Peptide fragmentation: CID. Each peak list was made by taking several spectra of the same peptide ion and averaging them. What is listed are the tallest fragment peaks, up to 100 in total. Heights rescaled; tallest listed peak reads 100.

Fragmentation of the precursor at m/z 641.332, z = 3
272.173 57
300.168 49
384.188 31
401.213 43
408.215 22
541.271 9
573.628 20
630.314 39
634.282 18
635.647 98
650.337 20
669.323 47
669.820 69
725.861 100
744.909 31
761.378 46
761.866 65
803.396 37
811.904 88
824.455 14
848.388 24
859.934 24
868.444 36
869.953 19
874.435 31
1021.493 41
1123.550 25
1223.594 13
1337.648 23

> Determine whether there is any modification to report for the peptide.
None to report.

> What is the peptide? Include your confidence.
* WLTAINTTFSHIEGGFK | 0.99

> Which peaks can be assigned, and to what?
a2 at 272.173, b2 at 300.168, b3 at 401.213, y4 at 408.215, prec-NH3+++ at 635.647, y6 at 650.337, y12++ at 669.323, y12++ M+1 at 669.820, y13++ at 725.861, y14++ at 761.378, y15-NH3++ at 803.396, y15++ at 811.904, y16-NH3++ at 859.934, y16++ at 868.444, y8 at 874.435, y9 at 1021.493, y11 at 1223.594, y12 at 1337.648